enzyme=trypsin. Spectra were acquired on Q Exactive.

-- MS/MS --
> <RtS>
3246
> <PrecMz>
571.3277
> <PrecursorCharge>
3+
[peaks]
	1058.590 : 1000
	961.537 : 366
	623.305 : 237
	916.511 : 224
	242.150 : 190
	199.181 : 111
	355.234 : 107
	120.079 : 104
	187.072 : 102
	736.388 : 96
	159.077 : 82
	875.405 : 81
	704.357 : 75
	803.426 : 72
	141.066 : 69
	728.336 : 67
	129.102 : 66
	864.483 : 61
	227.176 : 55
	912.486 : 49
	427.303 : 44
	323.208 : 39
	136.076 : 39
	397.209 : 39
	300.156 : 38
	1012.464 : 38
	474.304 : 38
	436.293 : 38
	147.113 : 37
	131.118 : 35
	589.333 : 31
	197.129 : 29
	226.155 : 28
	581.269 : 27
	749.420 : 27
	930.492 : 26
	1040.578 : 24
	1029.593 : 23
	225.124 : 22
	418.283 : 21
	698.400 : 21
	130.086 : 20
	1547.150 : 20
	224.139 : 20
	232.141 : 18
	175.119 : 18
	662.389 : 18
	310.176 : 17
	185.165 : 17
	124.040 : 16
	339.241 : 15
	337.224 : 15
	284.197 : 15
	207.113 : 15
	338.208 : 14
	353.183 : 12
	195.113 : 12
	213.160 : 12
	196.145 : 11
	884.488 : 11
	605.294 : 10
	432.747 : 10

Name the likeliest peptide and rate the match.
GELQLIPPKLPESYK - 99%

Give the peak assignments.
y1-H2O 129.102, y1-NH3 130.086, imm. Y 136.076, y1 147.113, a2 159.077, b2 187.072, internal PP 195.113, internal PK 226.155, internal LQ 242.150, b3 300.156, y2 310.176, internal PPK 323.208, internal PKL 339.241, internal LQL 355.234, y3 397.209, y7(2+) 432.747, internal IPPK 436.293, y5-H2O 605.294, y5 623.305, internal PPKLPE 662.389, y12-NH3(2+) 698.400, y6 736.388, y7 864.483, y8 961.537, y9-H2O 1040.578, y9 1058.590
Further peaks fit a co-eluting peptide: IILVDDSIVR, charge 2, m/z 571.84; its peaks: y1 175.119, b2 227.176, y4 474.304, y5 589.333, y6 704.357, y7 803.426, y8 916.511, y9 1029.593